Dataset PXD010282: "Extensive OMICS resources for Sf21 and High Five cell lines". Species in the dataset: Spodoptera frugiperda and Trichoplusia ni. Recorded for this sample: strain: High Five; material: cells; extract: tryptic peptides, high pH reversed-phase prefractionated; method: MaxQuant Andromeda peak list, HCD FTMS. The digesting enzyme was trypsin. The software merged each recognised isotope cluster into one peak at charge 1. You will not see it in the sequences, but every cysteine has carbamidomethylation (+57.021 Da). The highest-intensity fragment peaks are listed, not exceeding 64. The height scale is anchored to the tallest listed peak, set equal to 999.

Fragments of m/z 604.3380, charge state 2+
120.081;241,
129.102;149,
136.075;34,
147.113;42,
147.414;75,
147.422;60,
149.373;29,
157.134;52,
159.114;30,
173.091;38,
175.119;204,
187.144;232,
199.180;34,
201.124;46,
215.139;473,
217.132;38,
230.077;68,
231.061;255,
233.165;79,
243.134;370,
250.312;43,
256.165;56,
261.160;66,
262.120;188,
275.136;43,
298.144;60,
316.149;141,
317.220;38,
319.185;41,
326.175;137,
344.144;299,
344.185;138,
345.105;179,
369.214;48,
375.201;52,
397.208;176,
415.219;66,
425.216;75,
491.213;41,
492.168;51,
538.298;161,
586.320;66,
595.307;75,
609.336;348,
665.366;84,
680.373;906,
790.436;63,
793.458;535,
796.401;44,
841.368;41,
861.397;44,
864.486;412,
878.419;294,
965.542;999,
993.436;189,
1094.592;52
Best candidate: LETAIAALSYR - near certain, 99%
Modified residues: none
Theoretical neutral mass: 1206.6608 Da
Mass error: +0.5 ppm
Matched intensity: 59%
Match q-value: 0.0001
Species: Trichoplusia ni
Labelled peaks: 136.075 is Imm-Y | 173.091 is internal TA | 175.119 is y1 | 201.124 is internal LS | 215.139 is a2 | 243.134 is b2 | 256.165 is internal AIA | 326.175 is b3-H2O | 344.185 is b3 | 397.208 is b4-H2O | 415.219 is b4 | 425.216 is y3 | 538.298 is y4 | 609.336 is y5 | 680.373 is y6 | 793.458 is y7 | 864.486 is y8 | 965.542 is y9 | 1094.592 is y10